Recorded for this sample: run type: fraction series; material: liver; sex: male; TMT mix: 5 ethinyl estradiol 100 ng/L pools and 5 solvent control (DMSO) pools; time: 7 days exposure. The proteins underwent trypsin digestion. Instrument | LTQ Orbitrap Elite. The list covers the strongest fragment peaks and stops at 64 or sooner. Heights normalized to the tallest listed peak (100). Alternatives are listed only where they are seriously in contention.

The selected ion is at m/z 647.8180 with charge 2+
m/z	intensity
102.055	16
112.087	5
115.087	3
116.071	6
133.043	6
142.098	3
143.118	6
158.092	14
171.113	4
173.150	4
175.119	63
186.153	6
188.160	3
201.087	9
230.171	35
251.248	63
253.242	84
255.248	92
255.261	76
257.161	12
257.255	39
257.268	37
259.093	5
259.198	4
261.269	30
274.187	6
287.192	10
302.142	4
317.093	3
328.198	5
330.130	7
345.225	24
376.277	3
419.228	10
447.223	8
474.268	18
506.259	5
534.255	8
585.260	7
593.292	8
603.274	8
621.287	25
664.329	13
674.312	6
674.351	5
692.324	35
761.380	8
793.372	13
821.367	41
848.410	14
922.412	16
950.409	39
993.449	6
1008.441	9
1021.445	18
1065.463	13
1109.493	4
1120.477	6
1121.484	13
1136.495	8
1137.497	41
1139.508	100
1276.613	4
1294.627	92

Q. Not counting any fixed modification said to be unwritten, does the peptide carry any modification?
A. Affirmative: a TMT 6/10/11-plex tag on the N-terminus and carbamidomethylation on C2.

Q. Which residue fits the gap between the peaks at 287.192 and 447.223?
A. Delta = 160.031; match: cysteine (C) with carbamidomethylation (residue mass 160.031).

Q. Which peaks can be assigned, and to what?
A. 175.119: y1 +R; 274.187: y2 +V; 345.225: y3 +A; 474.268: y4 +E; 674.351: y6 +AE; 761.380: y7 +S; 848.410: y8 +S; 1008.441: y9 +C[+57.0215]; 287.192: b1 +[+229.1629]-G; 447.223: b2 +C[+57.0215]; 534.255: b3 +S; 621.287: b4 +S; 692.324: b5 +A; 821.367: b6 +E; 950.409: b7 +E; 1021.445: b8 +A; 158.092: y1-NH3; 257.161: y2-NH3; 328.198: y3-NH3; 603.274: b4-H2O; 674.312: b5-H2O; 259.198: a1; 419.228: a2; 506.259: a3; 593.292: a4; 664.329: a5; 793.372: a6; 922.412: a7; 993.449: a8; 1294.627: precursor; 330.130: internal AEE; 102.055: imm(E); 112.087: imm(R-NH3); 133.043: imm(C(cam)); 230.171: tag ion

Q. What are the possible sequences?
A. [+229.1629]-GC[+57.0215]SSAEEAVR
Certainty: 99%